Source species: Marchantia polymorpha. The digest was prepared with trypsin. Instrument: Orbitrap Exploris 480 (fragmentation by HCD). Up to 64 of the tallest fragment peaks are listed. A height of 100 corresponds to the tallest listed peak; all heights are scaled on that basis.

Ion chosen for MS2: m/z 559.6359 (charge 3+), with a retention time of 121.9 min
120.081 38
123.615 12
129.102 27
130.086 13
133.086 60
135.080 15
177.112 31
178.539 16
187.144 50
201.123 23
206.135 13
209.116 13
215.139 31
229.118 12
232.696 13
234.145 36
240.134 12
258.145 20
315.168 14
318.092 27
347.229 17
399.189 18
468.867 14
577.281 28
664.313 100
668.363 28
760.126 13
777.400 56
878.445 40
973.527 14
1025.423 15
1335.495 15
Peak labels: y2 at 234.15, y3 at 347.23, y5 at 577.28, y6 at 664.31, y7 at 777.40, y8 at 878.45, b3 at 258.15, y1-NH3 at 130.09, y9-H2O at 973.53, b3-H2O at 240.13, b7-H2O at 668.36, a2 at 129.10, internal-TL-CO at 187.14, internal-SL at 201.12, internal-TL at 215.14, internal-LD at 229.12, internal-SDD at 318.09
Candidate sequences:
1) VGTLDSLLTLSDDLSK (0.90)
Precursor mass error: -1.3 ppm
Intensity explained: 64%
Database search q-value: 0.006
Observed mass: 1675.886 Da
Order not fixed by the main ion series: V1-T3, L4-L8, S15-K16